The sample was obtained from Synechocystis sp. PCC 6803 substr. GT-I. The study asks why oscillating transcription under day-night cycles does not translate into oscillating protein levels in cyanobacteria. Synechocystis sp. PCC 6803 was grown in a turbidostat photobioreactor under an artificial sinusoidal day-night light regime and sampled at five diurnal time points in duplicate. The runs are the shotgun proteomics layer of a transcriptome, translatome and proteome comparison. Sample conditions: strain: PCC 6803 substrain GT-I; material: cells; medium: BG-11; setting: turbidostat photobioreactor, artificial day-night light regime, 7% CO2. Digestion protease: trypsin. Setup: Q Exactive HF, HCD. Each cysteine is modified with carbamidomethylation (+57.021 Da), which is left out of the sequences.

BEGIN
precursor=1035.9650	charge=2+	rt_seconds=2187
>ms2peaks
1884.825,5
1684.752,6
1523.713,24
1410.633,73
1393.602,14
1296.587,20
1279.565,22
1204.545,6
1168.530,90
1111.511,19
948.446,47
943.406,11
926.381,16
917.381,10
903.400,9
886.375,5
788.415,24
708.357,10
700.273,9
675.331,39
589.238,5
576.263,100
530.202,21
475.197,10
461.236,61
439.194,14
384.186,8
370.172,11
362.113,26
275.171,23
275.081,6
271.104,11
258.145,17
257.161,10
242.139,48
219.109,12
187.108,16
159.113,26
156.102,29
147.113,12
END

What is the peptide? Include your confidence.
SVSGGCINQGYCLVDGEQK - firm

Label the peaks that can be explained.
y5 576.263, y10 1168.530, y12 1410.633, y4 461.236, y8 948.446, y6 675.331, a2 159.113, internal SGGC 362.113, y7 788.415, y13 1523.713, y2 275.171, y11-NH3 1279.565, b6-H2O 530.202, y11 1296.587, y9 1111.511, y2-NH3 258.145, b2 187.108, y12-NH3 1393.602, y1 147.113, b5-H2O 370.172, y2-H2O 257.161, b9 903.400, internal GGC 275.081, y17 1884.825, b9-NH3 886.375

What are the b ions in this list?
b2 and b9.

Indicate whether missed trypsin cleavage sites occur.
Missed cleavages: none.

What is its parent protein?
Probable ketoamine kinase slr1563 (slr1563, P74594), residues 31 to 49.

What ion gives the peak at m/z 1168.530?
The signal at m/z 1168.530 is annotated y10: the last 10 residues (GYCLVDGEQK), charge 1+.